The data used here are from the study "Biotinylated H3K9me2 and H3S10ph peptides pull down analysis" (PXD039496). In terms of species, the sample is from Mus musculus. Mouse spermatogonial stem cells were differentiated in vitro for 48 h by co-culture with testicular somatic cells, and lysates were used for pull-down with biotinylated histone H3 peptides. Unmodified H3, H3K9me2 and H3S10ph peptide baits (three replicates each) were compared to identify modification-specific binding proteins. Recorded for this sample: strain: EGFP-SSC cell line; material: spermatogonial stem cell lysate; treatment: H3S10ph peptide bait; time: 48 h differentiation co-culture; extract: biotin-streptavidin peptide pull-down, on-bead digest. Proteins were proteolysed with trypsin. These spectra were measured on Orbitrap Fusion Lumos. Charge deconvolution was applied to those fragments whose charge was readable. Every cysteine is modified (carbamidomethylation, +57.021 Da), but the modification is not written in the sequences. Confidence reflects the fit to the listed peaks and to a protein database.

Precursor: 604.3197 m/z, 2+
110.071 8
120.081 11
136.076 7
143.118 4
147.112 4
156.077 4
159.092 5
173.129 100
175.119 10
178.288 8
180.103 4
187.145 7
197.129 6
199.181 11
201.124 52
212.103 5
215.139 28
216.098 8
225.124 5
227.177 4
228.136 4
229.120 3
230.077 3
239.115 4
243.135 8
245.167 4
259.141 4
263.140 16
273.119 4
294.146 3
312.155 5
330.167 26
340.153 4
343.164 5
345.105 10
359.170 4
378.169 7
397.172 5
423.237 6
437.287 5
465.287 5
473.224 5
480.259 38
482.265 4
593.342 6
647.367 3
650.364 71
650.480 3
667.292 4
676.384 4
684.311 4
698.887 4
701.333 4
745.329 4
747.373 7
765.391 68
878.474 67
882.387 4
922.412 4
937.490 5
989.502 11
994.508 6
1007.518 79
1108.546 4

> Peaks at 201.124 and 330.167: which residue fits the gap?
The step is 129.043; glutamate (E) has residue mass 129.043 and matches it.

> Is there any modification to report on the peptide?
No modification to report.

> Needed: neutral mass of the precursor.
Subtract 1.00728 from the m/z and multiply the result by 2: 1206.625 Da.

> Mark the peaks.
175.119  y1
423.237  y3
480.259  y4
593.342  y5
650.364  y6
765.391  y7
878.474  y8
1007.518  y9
201.124  b2
330.167  b3
259.141  y2-NH3
747.373  y7-H2O
989.502  y9-H2O
312.155  b3-H2O
173.129  a2
215.139  internal-LE-CO
225.124  internal-LE-H2O
228.136  internal-GLG
229.120  internal-LD
243.135  internal-LE
343.164  internal-DGLG
120.081  immonium F

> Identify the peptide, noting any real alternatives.
SLELDGLGFTR
How sure: 99%

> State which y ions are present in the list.
y1, y3, y4, y5, y6, y7, y8 and y9.

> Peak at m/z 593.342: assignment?
Peak at m/z 593.342, assigned y5: the last 5 residues (LGFTR), charge 1+.

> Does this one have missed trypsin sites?
There are none.